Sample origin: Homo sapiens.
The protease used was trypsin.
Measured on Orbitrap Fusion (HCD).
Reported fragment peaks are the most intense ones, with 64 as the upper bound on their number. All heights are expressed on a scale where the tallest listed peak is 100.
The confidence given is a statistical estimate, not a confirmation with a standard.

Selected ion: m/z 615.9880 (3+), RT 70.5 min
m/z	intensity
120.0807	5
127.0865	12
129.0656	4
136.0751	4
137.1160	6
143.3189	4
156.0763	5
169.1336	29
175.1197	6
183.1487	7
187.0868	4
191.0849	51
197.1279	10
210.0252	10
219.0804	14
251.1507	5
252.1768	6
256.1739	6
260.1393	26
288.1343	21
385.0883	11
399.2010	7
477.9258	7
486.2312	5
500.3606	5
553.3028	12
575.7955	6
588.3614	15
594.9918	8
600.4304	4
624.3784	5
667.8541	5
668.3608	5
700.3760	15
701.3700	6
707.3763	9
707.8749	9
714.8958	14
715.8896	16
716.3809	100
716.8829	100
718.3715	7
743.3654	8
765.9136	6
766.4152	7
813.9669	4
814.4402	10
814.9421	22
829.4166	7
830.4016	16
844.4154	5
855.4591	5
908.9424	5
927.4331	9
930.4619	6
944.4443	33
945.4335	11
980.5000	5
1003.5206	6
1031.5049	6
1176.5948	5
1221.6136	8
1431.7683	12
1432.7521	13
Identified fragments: y1-H2O (137.12), a2 (191.08), b2 (219.08), y2 (256.17), a3 (288.13), y6 (624.38), y12++ (667.85), y12++ iso1 (668.36), y13-H2O++ (707.38), y13-H2O++ iso1 (707.87), y13++ (716.38), y13++ iso1 (716.88), y14++ (765.91), y14++ iso1 (766.42), y15++ (814.44), y11 (1221.61)
Assignment: M(ox)APVPLDDSNR(+10)PASLTK(+8)
Probability correct: 90%
Modifications: oxidation on M1, a heavy SILAC label on R11 and a heavy SILAC label on K17; Molecular formula: C65[13C]12H130N16[15N]6O27S; Share of listed intensity explained: 44%; Cleavages seen: 7 of 16; Source protein: Bcl-2-associated transcription factor 1 (BCLAF1, Q9NYF8); Location: 551-567; Neutral mass: 1844.942 Da